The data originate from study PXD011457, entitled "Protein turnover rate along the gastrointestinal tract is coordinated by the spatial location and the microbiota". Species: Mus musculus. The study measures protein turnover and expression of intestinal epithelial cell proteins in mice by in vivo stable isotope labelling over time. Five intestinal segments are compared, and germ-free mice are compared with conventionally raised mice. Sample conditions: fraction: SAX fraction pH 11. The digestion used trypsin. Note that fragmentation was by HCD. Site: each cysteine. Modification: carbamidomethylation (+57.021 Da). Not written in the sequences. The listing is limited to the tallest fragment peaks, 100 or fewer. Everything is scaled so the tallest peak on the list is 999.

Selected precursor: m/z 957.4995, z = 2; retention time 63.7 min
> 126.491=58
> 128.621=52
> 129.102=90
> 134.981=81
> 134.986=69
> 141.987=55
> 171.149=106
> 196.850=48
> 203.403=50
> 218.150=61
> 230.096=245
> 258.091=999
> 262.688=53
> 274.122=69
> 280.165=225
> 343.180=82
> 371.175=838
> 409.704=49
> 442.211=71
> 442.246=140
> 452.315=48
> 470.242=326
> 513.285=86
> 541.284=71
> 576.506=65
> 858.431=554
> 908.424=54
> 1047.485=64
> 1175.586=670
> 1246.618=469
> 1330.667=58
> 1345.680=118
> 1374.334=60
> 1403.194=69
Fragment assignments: 218.150 (y2 +AK) | 908.424 (y8) | 1175.586 (y11 +PVA) | 1246.618 (y12 +A) | 1345.680 (y13 +V) | 858.431 (y16^2 +PCL) | 129.102 (y1-18) | 171.149 (a2) | 371.175 (int PCL) | 470.242 (int VPCL)
Ranked matches:
1. VVPCLVAPVAGRECSTAK (0.90)
Mods: only the fixed ones
Calculated mass: 1912.9863 Da
Precursor error: -1.0 ppm
Measured neutral mass: 1912.984 Da